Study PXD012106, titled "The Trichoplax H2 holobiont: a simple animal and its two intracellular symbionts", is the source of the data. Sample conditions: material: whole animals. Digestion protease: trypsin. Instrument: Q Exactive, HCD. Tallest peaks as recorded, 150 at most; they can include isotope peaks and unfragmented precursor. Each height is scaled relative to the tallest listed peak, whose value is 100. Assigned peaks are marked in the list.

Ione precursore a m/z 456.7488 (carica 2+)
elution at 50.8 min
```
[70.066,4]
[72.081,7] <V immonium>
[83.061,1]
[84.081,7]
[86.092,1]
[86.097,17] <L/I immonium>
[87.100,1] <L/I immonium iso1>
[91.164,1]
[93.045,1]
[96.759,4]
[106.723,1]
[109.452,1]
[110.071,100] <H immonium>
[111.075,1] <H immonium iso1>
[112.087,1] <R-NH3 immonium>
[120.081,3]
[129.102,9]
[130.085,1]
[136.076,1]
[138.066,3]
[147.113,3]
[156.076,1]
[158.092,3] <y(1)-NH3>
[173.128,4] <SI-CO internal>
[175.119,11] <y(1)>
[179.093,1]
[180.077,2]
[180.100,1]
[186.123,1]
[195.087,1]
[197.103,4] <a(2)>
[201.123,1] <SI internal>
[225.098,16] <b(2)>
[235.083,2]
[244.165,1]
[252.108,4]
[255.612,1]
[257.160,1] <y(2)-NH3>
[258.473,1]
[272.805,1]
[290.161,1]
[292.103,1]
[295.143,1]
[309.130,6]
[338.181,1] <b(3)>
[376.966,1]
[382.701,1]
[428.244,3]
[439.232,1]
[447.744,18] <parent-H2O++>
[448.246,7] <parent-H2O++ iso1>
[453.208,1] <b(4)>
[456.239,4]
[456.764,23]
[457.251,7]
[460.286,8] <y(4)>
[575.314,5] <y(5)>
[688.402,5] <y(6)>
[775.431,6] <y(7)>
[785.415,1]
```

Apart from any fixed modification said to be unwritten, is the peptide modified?
No reportable modification.

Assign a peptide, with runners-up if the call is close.
HSIDSVVR (confident)